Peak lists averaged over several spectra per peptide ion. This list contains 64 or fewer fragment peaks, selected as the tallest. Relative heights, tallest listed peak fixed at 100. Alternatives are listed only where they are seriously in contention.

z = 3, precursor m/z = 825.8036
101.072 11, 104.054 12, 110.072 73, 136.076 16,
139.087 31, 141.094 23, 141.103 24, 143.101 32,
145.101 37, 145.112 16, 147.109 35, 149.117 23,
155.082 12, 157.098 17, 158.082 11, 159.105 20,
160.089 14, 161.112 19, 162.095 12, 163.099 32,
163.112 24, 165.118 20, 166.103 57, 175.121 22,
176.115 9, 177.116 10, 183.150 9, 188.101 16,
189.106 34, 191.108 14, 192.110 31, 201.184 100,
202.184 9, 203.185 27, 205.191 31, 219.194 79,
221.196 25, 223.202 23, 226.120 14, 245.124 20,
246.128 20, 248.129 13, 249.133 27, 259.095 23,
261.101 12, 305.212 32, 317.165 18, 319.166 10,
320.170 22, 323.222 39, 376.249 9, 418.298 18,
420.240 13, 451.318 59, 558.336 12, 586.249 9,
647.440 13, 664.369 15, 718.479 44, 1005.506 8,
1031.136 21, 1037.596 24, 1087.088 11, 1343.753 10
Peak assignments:
m/z 175.121: y_1 +R
m/z 1037.596: y_9
m/z 418.298: b_1 +(itraq8)-L
m/z 664.369: b_3 +MD
m/z 104.054: M immonium
m/z 110.072: H immonium
m/z 305.212: intact tag
Candidates: {"(itraq8)-LMDK(itraq8)VENGNIILHTNR": "90%"}
Elemental formula: C93[13C]14H183N31[15N]2O31S
Calculated mass: 2474.3889 Da
Matched intensity: 13%
From protein: Thioredoxin reductase (trxB, P0A9P4)
Order taken from the database: M2-D3, K4-N7, G8-N15

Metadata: Sample source (organism): Escherichia coli. MS2 fragmentation method: HCD.